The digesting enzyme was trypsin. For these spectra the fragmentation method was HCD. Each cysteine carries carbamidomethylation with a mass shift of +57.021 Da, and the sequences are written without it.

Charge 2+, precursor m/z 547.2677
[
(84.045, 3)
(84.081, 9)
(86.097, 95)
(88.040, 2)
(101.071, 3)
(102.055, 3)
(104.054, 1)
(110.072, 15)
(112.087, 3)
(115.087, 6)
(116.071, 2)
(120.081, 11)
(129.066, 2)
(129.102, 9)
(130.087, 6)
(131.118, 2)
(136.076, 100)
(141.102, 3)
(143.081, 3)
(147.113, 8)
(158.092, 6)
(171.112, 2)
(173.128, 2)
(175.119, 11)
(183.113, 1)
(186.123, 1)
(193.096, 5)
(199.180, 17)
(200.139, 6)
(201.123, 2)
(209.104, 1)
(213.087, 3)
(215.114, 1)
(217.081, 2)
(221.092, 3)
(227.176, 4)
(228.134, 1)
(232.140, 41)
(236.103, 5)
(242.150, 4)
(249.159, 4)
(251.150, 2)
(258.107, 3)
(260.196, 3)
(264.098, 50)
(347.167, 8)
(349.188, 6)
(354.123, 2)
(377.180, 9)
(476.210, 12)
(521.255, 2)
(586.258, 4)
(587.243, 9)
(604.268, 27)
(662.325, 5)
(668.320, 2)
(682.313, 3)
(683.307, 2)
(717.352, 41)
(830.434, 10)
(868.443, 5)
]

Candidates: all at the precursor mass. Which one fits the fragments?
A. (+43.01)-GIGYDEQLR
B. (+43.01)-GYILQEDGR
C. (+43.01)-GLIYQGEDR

The answer is B. b and y ions that find a matching peak: 1 for A, 9 for B and 3 for C.

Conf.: confident
Fragment assignments:
* 84.045 = immonium E-H2O
* 86.097 = immonium L/I
* 88.040 = immonium D
* 101.071 = immonium Q
* 102.055 = immonium E
* 112.087 = immonium R-NH3
* 136.076 = immonium Y
* 158.092 = y1-NH3
* 175.119 = y1
* 199.180 = internal IL-CO
* 215.114 = y2-NH3
* 227.176 = internal IL
* 232.140 = y2
* 236.103 = a2
* 242.150 = internal LQ
* 258.107 = internal QE
* 264.098 = b2
* 347.167 = y3
* 349.188 = a3
* 377.180 = b3
* 476.210 = y4
* 586.258 = y5-H2O
* 587.243 = y5-NH3
* 604.268 = y5
* 717.352 = y6
* 830.434 = y7